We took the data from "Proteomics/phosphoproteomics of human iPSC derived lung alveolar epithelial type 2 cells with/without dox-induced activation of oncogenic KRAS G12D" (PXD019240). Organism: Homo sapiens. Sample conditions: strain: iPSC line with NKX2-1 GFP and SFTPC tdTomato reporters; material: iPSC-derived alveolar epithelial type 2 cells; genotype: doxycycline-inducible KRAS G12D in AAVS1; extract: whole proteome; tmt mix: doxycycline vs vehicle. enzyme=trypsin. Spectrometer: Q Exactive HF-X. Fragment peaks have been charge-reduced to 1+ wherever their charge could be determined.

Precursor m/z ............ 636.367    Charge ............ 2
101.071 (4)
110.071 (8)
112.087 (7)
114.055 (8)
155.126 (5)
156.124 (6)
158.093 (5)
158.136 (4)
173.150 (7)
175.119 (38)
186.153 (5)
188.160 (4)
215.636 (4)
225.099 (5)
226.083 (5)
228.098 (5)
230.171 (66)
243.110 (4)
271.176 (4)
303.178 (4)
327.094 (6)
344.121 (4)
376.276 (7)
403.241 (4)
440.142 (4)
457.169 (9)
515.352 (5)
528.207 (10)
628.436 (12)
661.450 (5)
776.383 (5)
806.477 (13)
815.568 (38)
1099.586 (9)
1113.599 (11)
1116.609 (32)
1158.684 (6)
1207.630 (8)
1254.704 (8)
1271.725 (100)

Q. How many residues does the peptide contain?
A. 9 amino acid residues.

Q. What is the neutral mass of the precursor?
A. It comes to 1270.719 Da, via (m/z − 1.00728) × 2.

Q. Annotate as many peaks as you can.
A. 175.119 is y1 +R, 815.568 is y5, 1158.684 is y8 +NND, 114.055 is b1 +(ac)-A, 228.098 is b2 +N, 457.169 is b4 +ND, 528.207 is b5 +A, 158.093 is y1-NH3, 515.352 is y2-NH3, 628.436 is y3-NH3, 440.142 is b4-NH3, 1271.725 is parent, 344.121 is internal NND, 112.087 is imm(R-NH3), 230.171 is intact tag

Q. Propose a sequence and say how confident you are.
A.
1. (ac)-ANNDAVLK(tmt)R, 99%

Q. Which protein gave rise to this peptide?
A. Aminoacyl tRNA synthase complex-interacting multifunctional protein 1 (AIMP1, Q12904), residues 2 to 10.